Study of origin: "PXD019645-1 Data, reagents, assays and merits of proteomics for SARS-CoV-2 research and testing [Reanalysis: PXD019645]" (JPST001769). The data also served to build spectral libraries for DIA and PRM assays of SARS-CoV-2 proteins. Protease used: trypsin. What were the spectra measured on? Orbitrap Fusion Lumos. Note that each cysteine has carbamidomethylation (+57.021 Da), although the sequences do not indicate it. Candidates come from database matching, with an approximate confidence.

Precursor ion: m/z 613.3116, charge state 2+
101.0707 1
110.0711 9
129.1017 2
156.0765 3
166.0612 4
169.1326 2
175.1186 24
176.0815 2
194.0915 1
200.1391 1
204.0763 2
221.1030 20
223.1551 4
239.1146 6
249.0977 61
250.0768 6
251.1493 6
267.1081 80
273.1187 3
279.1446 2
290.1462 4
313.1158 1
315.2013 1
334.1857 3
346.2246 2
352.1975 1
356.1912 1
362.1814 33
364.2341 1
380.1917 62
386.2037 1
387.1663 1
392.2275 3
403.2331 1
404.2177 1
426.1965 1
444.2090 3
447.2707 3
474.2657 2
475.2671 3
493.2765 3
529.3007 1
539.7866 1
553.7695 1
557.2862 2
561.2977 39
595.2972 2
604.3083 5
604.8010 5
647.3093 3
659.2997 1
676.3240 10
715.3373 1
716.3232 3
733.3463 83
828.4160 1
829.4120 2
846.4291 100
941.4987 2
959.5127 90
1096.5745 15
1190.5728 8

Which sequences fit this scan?
  EHLLGDSAIDR - 99%

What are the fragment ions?
110.0711 (imm(H)), 175.1186 (y1), 223.1551 (HL-CO internal), 239.1146 (a2), 249.0977 (b2-H2O), 251.1493 (HL internal), 267.1081 (b2), 273.1187 (y2-NH3), 290.1462 (y2), 352.1975 (a3), 362.1814 (b3-H2O), 364.2341 (HLL internal), 380.1917 (b3), 386.2037 (y3-NH3), 403.2331 (y3), 474.2657 (y4), 475.2671 (b4-H2O), 493.2765 (b4), 539.7866 (y10-H2O 2+), 561.2977 (y5), 604.3083 (prec-H2O 2+), 604.8010 (prec-NH3 2+), 647.3093 (b6-H2O), 659.2997 (y6-NH3), 676.3240 (y6), 715.3373 (y7-H2O), 716.3232 (y7-NH3), 733.3463 (y7), 828.4160 (y8-H2O), 846.4291 (y8), 941.4987 (y9-H2O), 959.5127 (y9), 1096.5745 (y10)

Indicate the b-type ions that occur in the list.
b2, b3 and b4.